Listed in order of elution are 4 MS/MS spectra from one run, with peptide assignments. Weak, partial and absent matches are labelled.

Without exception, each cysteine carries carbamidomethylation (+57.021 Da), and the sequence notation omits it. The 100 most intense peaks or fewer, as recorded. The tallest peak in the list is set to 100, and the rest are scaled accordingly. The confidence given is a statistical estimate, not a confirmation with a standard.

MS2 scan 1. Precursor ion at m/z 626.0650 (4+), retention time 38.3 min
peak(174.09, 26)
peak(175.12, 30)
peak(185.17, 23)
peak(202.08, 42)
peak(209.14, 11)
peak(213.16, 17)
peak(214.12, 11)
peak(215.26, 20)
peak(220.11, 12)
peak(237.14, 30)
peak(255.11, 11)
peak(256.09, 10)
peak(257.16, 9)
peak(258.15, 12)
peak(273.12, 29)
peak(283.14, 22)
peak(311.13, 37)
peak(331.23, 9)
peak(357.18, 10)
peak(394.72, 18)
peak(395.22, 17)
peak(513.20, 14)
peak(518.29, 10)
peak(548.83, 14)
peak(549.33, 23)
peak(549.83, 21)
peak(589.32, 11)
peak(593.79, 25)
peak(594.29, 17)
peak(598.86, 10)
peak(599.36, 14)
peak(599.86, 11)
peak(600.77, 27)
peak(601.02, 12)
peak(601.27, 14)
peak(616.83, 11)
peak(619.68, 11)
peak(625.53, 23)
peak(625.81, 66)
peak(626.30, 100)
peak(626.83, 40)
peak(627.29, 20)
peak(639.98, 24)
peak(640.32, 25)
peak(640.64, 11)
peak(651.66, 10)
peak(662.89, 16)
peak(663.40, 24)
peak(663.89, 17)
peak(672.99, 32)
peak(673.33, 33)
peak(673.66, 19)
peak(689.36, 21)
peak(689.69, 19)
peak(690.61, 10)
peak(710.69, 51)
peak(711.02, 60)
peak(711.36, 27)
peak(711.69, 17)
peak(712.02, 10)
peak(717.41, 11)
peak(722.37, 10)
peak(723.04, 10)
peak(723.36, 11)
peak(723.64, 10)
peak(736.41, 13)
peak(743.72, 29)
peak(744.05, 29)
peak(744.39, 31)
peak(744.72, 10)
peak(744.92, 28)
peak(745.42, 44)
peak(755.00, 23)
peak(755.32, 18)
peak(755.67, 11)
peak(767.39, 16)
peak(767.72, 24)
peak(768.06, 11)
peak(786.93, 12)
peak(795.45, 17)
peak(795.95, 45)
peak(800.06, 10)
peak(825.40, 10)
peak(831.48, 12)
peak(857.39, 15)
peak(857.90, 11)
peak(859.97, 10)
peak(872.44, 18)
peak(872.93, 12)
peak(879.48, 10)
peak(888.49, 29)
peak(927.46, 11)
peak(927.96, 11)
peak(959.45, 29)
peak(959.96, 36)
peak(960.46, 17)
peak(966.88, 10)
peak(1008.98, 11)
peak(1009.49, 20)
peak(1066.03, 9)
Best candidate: NSAVLVCGHK[Methyl]EM[Oxidation]AEEVKEIAEK, probability 90%
Modifications: methylation on K10 and oxidation on M12
Intensity explained: 33%
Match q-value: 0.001
Neutral mass: 2500.231 Da
Residues the ladder does not order: N1-S2, C7-V16, E18-K22
Peak identities:
589.32,y(5)
717.41,y(6)
959.45,y(16)²⁺
639.98,y(16)³⁺
1008.98,y(17)²⁺
672.99,y(17)³⁺
710.69,y(18)³⁺
743.72,y(19)³⁺
767.39,y(20)³⁺
202.08,b(2)
273.12,b(3)
258.15,y(2)-H2O
927.46,y(16)-CH4SO²⁺
255.11,b(3)-H2O
256.09,b(3)-NH3
174.09,a(2)
640.32,y(16)³⁺ 13C
711.02,y(18)³⁺ 13C
711.36,y(18)³⁺ 13C2
711.69,y(18)³⁺ 13C3
744.05,y(19)³⁺ 13C
744.39,y(19)³⁺ 13C2
744.72,y(19)³⁺ 13C3
767.72,y(20)³⁺ 13C
768.06,y(20)³⁺ 13C2
927.96,y(16)-CH4SO²⁺ 13C
959.96,y(16)²⁺ 13C
960.46,y(16)²⁺ 13C2
1009.49,y(17)²⁺ 13C

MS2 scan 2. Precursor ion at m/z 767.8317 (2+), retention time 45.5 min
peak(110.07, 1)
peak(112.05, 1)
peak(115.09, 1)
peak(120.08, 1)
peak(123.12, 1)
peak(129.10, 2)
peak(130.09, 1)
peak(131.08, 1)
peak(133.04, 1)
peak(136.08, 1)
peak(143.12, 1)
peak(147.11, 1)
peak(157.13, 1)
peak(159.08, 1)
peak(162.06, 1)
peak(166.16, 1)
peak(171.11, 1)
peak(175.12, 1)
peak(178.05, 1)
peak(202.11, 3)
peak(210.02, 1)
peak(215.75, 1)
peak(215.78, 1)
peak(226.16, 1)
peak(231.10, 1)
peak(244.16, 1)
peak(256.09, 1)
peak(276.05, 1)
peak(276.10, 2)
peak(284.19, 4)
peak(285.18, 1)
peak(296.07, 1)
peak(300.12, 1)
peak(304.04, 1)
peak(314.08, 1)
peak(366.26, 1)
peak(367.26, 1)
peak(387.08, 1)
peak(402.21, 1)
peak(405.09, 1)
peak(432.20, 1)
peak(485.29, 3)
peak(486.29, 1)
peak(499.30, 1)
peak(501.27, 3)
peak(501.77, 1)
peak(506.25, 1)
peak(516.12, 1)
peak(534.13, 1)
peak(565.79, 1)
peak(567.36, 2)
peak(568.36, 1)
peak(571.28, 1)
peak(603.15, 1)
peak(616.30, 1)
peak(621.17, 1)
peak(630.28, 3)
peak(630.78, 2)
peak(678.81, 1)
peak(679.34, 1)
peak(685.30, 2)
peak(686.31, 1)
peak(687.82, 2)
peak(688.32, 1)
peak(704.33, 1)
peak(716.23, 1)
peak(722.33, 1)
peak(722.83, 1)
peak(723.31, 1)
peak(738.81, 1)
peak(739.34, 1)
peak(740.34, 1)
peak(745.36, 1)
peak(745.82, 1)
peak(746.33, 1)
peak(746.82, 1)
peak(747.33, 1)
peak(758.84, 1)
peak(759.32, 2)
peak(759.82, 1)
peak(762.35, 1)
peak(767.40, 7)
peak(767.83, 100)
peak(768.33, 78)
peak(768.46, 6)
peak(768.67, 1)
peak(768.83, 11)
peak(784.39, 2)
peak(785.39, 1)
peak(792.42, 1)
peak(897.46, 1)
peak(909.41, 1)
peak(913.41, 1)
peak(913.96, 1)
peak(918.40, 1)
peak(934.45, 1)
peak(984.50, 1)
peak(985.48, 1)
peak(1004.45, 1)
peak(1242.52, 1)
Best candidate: no reliable match
Neutral mass: 1533.649 Da

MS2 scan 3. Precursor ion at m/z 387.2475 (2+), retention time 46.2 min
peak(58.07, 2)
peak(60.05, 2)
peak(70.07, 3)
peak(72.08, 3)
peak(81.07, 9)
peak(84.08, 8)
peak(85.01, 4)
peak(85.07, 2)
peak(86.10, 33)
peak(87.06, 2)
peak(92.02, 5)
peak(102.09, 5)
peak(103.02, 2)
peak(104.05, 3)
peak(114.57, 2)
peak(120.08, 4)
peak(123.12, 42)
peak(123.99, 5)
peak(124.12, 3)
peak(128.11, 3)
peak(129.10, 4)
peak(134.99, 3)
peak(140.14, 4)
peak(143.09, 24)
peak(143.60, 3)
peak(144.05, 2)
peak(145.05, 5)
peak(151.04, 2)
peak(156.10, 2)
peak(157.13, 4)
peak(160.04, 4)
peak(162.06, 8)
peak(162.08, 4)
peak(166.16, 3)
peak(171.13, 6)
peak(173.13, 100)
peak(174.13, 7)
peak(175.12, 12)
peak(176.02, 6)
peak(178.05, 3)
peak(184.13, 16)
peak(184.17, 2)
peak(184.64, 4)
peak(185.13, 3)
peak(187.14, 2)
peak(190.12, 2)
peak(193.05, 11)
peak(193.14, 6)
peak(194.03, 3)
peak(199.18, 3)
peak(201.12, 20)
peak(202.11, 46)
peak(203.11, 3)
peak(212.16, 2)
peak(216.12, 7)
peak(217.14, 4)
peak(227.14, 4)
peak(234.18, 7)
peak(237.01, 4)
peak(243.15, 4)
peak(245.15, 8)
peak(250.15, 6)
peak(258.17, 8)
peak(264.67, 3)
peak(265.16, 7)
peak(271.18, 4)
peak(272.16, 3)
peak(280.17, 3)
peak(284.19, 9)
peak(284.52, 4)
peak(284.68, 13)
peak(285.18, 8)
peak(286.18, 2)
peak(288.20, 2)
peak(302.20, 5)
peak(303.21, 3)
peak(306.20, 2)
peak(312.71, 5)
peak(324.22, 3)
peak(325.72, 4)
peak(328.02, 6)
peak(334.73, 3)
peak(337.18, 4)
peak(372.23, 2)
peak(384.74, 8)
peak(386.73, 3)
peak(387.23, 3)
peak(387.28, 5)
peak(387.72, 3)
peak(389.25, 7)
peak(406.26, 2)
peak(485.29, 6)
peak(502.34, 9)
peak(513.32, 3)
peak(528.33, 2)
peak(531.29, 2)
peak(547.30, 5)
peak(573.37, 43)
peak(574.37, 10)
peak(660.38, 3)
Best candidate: SIALTIR, probability 55%; or another sequence or form, probability 45%
Neutral mass: 772.480 Da
Peak identities:
175.12,y(1)
288.20,y(2)
389.25,y(3)
502.34,y(4)
573.37,y(5)
201.12,b(2)
272.16,b(3)
271.18,y(2)-NH3
372.23,y(3)-NH3
334.73,y(6)-H2O²⁺
60.05,a(1)
173.13,a(2)
286.18,internal ALT
86.10,imm L/I
174.13,a(2) 13C
574.37,y(5) 13C

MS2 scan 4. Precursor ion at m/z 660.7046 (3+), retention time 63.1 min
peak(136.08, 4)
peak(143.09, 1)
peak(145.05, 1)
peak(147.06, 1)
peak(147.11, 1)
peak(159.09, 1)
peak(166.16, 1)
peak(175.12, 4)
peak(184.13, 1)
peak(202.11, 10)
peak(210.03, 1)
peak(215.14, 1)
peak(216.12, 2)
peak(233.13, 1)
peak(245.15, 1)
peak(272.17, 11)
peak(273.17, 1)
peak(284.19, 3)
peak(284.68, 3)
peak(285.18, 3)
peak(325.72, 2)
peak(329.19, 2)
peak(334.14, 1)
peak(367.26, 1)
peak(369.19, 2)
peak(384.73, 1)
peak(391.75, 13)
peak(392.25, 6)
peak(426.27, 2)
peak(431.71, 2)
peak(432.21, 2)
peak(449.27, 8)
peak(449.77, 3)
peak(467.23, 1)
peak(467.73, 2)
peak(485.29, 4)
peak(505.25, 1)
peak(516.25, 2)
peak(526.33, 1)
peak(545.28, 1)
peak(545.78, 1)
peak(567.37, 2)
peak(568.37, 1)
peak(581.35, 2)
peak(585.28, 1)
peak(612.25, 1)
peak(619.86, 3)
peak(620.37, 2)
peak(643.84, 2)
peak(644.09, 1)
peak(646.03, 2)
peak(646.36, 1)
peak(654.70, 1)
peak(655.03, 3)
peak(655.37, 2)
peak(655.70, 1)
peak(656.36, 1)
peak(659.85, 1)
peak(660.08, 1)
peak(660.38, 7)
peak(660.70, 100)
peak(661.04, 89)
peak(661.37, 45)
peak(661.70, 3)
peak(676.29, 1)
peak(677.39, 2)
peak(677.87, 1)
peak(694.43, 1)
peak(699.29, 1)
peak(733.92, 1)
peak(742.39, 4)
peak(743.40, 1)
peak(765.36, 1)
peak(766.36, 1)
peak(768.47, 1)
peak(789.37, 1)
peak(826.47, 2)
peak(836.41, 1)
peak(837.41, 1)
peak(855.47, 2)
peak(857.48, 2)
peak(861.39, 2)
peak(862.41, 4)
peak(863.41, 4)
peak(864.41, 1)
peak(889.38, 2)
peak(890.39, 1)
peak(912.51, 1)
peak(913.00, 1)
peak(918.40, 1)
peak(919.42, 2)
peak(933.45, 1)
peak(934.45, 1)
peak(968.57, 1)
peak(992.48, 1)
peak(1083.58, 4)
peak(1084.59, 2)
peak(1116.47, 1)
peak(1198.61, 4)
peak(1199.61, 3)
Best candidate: VGLGR[Methyl]ALTADDVGAPRELR, probability 30%; or another sequence or form, probability 70%
Neutral mass: 1979.092 Da
Peak identities:
175.12,y(1)
449.27,y(8)²⁺
1198.61,y(11)
742.39,y(14)²⁺
912.51,y(17)²⁺
284.68,b(6)²⁺
391.75,b(8)²⁺
968.57,b(10)
1083.58,b(11)
654.70,parent-H2O³⁺
655.03,parent-NH3³⁺
660.70,parent³⁺
392.25,b(8)²⁺ 13C
449.77,y(8)²⁺ 13C
655.37,parent-NH3³⁺ 13C
661.04,parent³⁺ 13C
661.37,parent³⁺ 13C2
913.00,y(17)²⁺ 13C
1084.59,b(11) 13C
1199.61,y(11) 13C

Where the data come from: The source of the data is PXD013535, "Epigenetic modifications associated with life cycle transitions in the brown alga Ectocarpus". organism=Ectocarpus siliculosus. Experimental condition: strain: Ec32; material: histones from isolated nuclei; extract: acid-extracted histones, SDS-PAGE gel band, protease digest. Proteolysis was carried out with trypsin. Peptides were fragmented with HCD and the spectra were recorded on Q Exactive HF-X.